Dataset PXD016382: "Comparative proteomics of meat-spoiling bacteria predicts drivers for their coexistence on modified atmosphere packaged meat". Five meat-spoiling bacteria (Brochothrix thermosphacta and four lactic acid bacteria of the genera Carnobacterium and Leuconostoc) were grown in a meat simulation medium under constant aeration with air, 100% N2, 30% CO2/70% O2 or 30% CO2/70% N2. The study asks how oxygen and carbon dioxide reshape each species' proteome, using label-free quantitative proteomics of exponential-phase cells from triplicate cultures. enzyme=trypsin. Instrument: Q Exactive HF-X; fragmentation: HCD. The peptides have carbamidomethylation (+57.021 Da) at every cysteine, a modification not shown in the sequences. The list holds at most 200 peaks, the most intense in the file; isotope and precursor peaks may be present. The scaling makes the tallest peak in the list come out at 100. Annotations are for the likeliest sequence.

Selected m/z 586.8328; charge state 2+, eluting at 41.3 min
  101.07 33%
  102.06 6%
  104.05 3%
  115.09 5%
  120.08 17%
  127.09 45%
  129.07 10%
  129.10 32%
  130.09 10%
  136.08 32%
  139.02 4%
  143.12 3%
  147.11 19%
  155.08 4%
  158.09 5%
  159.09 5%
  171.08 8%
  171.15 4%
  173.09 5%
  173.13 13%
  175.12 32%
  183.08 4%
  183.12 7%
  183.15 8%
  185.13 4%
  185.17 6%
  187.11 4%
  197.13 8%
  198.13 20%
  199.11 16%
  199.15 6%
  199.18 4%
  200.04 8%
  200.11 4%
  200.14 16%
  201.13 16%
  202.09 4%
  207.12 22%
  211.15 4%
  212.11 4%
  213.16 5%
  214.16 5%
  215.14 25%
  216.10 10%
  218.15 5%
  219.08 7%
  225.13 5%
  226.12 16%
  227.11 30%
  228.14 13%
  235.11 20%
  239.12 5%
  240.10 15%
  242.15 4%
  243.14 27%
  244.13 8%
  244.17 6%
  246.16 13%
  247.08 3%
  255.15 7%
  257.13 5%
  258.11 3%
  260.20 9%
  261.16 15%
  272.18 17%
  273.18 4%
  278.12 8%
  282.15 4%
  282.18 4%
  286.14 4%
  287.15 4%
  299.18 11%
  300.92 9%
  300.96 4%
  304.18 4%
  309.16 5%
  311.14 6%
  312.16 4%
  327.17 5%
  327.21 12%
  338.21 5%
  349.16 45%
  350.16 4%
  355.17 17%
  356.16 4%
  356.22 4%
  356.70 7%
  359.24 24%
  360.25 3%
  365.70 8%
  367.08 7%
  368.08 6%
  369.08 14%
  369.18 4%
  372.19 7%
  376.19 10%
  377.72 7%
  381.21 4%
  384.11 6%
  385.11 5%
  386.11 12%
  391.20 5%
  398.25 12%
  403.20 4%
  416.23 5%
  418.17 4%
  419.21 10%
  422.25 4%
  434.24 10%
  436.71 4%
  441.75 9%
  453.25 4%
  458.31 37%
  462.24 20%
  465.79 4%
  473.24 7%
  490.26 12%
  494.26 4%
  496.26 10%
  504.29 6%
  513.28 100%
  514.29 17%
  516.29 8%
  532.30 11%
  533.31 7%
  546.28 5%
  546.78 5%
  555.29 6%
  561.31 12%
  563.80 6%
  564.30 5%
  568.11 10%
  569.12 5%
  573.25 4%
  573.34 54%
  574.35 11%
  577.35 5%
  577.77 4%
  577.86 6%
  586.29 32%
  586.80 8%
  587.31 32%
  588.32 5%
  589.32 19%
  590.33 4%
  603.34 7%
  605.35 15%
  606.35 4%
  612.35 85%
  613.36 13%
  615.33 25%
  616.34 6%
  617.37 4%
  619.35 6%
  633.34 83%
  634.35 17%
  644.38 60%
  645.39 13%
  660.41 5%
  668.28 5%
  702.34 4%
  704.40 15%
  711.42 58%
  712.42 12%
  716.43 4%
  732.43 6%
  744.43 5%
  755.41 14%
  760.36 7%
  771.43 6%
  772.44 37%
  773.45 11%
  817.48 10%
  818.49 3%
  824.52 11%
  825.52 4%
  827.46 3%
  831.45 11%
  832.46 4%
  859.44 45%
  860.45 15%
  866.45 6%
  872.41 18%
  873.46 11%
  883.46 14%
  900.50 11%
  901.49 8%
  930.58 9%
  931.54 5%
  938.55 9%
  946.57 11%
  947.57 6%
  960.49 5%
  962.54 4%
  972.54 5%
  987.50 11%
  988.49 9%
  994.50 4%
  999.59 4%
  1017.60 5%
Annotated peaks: 175.12 y1 | 416.23 y4 | 513.28 y5 | 612.35 y6 | 711.42 y7 | 938.55 y9 | 235.11 b2 | 349.16 b3 | 462.24 b4 | 561.31 b5 | 158.09 y1-NH3 | 496.26 y5-NH3 | 207.12 a2 | 434.24 a4 | 282.15 int PPS | 327.21 int NLV | 391.20 int YNL | 136.08 Imm-Y | 350.16 b3 iso1 | 514.29 y5 iso1 | 613.36 y6 iso1 | 712.42 y7 iso1
Putative peptide: AYNLVVPPSGR
Match confidence: high, 99%
Runners-up: n/a
Modifications: none
Theoretical neutral mass: 1171.6350 Da
Mass error: +13.7 ppm
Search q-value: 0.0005
Precursor neutral mass: 1171.651 Da
Order not fixed by the main ion series: A1-Y2, P8-G10
Further peaks fit a co-eluting peptide: FRDLTPEQQADVIAR/3 at m/z 586.99, with 246.16 y2 | 304.18 b2 | 359.24 y3 | 419.21 b3 | 458.31 y4 | 532.30 b4 | 573.34 y5 | 633.34 b5 | 644.38 y6 | 772.44 y7 | 859.44 b7 | 900.50 y8 | 987.50 b8